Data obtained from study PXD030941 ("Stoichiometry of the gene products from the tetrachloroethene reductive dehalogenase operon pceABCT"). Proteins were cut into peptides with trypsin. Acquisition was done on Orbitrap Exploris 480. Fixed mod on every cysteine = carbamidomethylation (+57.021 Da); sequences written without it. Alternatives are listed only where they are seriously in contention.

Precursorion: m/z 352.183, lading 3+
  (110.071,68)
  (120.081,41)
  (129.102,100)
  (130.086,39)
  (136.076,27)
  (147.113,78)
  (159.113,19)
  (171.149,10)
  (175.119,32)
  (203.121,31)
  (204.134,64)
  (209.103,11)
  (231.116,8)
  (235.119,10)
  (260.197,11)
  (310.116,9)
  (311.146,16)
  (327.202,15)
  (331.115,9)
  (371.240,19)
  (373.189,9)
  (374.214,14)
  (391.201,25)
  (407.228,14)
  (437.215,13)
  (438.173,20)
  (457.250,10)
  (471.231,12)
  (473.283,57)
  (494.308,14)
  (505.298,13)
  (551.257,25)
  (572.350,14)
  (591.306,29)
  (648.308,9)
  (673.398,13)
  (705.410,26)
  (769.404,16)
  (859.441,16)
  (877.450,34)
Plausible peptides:
1. IGDHQLPM[+15.9949]K: 0.99
Modifications: oxidation on M8
Elemental formula: C45H75N13O14S
Calculated mass: 1053.5277 Da
Bonds covered: 5 of 8
Residues whose order the peaks leave open: G2-D3, H4-Q5, P7-M8
Labelled peaks: 110.071 [immonium H] | 129.102 [y1-H2O] | 130.086 [y1-NH3] | 147.113 [y1] | 310.116 [int(GDH)] | 327.202 [y3-CH4SO] | 373.189 [y3-H2O] | 391.201 [y3] | 438.173 [int(GDHQ)] | 471.231 [y8(2+)] | 551.257 [b5] | 769.404 [y6] | 877.450 [y8-CH4SO]